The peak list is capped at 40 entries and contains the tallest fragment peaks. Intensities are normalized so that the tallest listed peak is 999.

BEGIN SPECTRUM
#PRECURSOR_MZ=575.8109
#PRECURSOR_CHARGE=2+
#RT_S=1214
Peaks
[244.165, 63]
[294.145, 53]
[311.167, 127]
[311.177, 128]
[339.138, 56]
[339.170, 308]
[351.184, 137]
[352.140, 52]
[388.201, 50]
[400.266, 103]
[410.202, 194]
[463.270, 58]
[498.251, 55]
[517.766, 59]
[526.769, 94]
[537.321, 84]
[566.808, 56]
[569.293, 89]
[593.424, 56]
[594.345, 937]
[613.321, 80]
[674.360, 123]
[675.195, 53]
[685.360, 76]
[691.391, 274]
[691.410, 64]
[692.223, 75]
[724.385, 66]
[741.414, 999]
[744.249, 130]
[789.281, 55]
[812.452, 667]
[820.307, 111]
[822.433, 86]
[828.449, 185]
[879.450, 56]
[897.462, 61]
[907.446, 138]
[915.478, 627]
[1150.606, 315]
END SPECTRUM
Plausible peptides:
1) (pyro)-QNIAFGHRPK	99%
Modified residues: cyclisation to pyroglutamate on the N-terminus
Bonds covered: 7 of 9
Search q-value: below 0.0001
Precursor neutral mass: 1149.607 Da
Peaks accounted for:
741.414	y6
594.345	y5
812.452	y7
1150.606	prec
410.202	b4
907.446	b8
311.167	a3
400.266	y3
537.321	y4
724.385	y6-NH3
244.165	y2
463.270	y8²⁺
566.808	prec-H2O²⁺
879.450	a8

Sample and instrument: Enzyme used for proteolysis: trypsin. Note that the instrument was timsTOF Pro.